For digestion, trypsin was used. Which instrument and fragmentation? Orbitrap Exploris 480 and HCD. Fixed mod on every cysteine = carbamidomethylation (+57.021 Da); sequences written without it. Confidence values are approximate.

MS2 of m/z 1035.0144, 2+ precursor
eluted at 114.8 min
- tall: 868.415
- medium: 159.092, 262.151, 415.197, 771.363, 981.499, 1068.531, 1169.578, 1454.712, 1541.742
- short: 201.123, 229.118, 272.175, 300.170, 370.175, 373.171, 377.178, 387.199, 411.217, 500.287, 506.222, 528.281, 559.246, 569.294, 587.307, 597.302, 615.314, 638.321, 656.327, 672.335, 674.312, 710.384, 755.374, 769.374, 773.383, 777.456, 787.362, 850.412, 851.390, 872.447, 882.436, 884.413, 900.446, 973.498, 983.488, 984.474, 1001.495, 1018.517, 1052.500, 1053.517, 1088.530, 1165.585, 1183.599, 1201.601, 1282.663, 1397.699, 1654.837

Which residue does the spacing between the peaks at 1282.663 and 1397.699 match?
The peaks are 115.036 apart, matching aspartate (D) with residue mass 115.027.

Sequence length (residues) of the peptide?
A total of 19 residues.

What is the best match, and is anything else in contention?
VEWLSGDLTSLPPPAEDSR - secure

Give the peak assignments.
imm W 159.092; a2 201.123; b2 229.118; y2 262.151; internal-WL-28 272.175; internal-WL 300.170; internal-LSGD 373.171; y3 377.178; a3 387.199; b3 415.197; a4 500.287; y4 506.222; b4 528.281; y5-18 559.246; b5-18 597.302; b5 615.314; b6 672.335; y6 674.312; y7 771.363; b7 787.362; y8-18 850.412; y8-17 851.390; y8 868.415; a8 872.447; b8-18 882.436; b8 900.446; a9 973.498; y9 981.499; b9-18 983.488; b9 1001.495; y10 1068.531; b10 1088.530; y11 1169.578; b11-18 1183.599; b11 1201.601; y12 1282.663; y13 1397.699; y14 1454.712; y15 1541.742; y16 1654.837

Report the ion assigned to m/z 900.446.
The peak at m/z 900.446 is the ion b8, which here means the first 8 residues (VEWLSGDL), charge 1+.

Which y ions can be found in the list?
y2, y3, y4, y6, y7, y8, y9, y10, y11, y12, y13, y14, y15 and y16.